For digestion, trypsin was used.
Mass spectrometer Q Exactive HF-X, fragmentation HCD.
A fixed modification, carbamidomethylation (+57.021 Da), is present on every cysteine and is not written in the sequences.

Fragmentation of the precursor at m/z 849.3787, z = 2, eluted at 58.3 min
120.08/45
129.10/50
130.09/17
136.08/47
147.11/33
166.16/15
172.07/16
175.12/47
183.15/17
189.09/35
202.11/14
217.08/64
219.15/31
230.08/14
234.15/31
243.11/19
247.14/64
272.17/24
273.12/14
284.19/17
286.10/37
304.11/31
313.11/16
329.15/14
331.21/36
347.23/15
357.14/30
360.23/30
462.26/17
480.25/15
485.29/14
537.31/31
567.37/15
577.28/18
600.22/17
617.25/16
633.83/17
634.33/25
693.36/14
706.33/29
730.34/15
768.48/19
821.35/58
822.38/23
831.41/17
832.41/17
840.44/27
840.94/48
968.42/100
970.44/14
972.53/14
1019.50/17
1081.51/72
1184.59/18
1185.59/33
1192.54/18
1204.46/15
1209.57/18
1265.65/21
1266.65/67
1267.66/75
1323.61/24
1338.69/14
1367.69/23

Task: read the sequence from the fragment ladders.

Neutral precursor mass: 1696.743 Da, from m/z 849.3787 at charge 2+.

y series | from C-terminus | start H2O + H+ (19.018):
y1 147.11: +128.09 = K
y2 234.15: +87.04 = S
y3 347.23: +113.08 = L/I
y4 462.26: +115.03 = D
y5 577.28: +115.02 = D
y6 706.33: +129.05 = E
y7 821.35: +115.02 = D
y8 968.42: +147.07 = F
y9 1081.51: +113.09 = L/I
y10 1209.57: +128.06 = Q
y11 1323.61: +114.04 = N
Gap between the last y ion and the whole peptide (MH+): 374.14 = a stretch of undetermined residues

b ladder, starting at 1.007 for a proton, read from the N-terminus:
b2 217.08: +216.07 = a gap (could be D + T, or E + S, in either order)
b3 304.11: +87.03 = S
b ion 617.25: +313.14 = a stretch of undetermined residues
b ion 730.34: +113.09 = L/I

From b 304.11, y 1323.61 and the neutral mass: 71.04 = A

These steps get as far as [216.07]SANQLFDEDDLSK, leaving the gaps open. L is written for L/I.

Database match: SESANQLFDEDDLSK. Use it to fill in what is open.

Gap 216.07 -> SE (216.075)
The whole peptide comes to 1696.743 Da, against 1696.743 measured.

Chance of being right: 0.99
Peak identities:
147.11: y1
234.15: y2
347.23: y3
462.26: y4
577.28: y5
706.33: y6
821.35: y7
968.42: y8
1081.51: y9
1209.57: y10
1323.61: y11
217.08: b2
304.11: b3
617.25: b6
730.34: b7
129.10: y1-H2O
130.09: y1-NH3
1192.54: y10-NH3
286.10: b3-H2O
357.14: b4-H2O
189.09: a2
243.11: internal NQ
273.12: internal SAN
120.08: imm(F)